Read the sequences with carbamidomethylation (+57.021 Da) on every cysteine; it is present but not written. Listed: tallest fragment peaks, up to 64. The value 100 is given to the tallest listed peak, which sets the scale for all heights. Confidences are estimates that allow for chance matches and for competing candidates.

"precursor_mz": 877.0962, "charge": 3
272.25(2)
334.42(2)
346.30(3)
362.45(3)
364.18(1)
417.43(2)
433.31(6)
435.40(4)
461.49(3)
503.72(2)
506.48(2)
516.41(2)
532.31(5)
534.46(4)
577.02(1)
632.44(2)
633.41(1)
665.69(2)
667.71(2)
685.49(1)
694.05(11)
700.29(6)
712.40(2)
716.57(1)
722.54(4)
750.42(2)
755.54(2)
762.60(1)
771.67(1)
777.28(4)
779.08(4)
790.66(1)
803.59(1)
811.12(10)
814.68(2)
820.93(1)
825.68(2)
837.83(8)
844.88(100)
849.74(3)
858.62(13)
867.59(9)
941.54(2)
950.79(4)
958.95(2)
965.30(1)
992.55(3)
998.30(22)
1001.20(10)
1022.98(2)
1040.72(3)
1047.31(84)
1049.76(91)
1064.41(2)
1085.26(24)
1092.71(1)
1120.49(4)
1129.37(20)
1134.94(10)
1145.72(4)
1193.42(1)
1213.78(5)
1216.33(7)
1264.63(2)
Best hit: VVYVAPPRPPS(+79.97)PVREGSEEGSSPR
Certainty: 70%
Could also be: VVYVAPPRPPSPVREGS(+79.97)EEGSSPR, 10%; VVYVAPPRPPSPVREGSEEGSS(+79.97)PR, 10%
Same sequence; the site is what is uncertain.
Species: Arabidopsis thaliana
Measured neutral mass: 2628.267 Da
Annotated peaks for the leading candidate: 362.45 = b3, 461.49 = b4, 532.31 = b5, 632.44 = y6, 694.05 = y13(2+), 700.29 = y19(3+), 811.12 = y22(3+), 844.88 = prec-H3PO4(3+), 950.79 = b18-H3PO4(2+), 1001.20 = y18(2+), 1049.76 = y19(2+), 1085.26 = y20(2+), 1134.94 = y21(2+), 1145.72 = b11-H3PO4, 1216.33 = y22(2+)

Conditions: Organism: Arabidopsis thaliana. Experimental condition: material: cell suspension culture; strain: PSB-D. Proteolytic enzyme: trypsin. The experiment used LTQ Orbitrap Velos as its mass spectrometer. The fragment scans are low resolution (about ±0.5 m/z).